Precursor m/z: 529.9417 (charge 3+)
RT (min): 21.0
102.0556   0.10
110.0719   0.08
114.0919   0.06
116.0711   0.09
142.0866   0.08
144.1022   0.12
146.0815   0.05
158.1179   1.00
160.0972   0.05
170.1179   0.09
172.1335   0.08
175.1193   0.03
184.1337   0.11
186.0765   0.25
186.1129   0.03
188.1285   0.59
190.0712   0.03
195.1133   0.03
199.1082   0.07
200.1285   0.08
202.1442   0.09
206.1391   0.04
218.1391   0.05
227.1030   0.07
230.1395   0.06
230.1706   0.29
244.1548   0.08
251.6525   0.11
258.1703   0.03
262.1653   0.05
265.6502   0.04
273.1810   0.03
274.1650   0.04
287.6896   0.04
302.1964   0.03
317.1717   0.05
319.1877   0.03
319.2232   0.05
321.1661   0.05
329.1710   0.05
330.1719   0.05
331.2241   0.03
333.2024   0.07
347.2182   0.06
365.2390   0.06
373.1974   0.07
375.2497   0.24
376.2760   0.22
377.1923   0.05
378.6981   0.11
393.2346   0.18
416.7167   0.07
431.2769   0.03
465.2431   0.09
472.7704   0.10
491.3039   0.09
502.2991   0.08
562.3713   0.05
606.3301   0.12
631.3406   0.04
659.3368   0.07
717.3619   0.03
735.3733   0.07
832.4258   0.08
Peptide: [TMT6plex]-YHEPPEDDK[TMT6plex] (99%)
Mods: a TMT 6/10/11-plex tag on the N-terminus and a TMT 6/10/11-plex tag on K9; Elemental formula: C65[13C]8H108N14[15N]2O23; Monoisotopic mass: 1586.7982 Da; Mass error: +3.2 ppm; Intensity explained: 30%; Bond coverage: 8 of 8; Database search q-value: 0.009; Protein: Calsequestrin-1 (Casq1, O09165); Position in protein: 71-79; Termini: one end was not made by the enzyme
Explained peaks: y1 (376.28) | y2 (491.30) | y3 (606.33) | y4 (735.37) | y5 (832.43) | y5^2 (416.72) | y6^2 (465.24) | b1 (393.23) | b2^2 (265.65) | b3 (659.34) | b3^2 (330.17) | b4^2 (378.70) | y4-18 (717.36) | b3-18^2 (321.17) | a1 (365.24) | a2 (502.30) | a3 (631.34) | immonium E (102.06) | immonium H (110.07) | cleaved tag (230.17)

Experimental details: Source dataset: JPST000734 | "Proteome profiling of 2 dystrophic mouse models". The specimen is from Mus musculus. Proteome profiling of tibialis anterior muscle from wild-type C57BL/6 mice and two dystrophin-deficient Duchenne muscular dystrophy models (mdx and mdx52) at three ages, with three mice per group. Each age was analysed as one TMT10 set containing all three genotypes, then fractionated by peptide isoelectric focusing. Sample details: strain: C57BL/6 background; material: tibialis anterior muscle; health: mixed: healthy and Duchenne muscular dystrophy models; time: 16 weeks of age; multiplexed genotypes: wild type, mdx, mdx52 (3 mice each); fraction: IEF fraction 46. The peptides result from digestion with trypsin. Instrument: Q Exactive; fragmentation: HCD.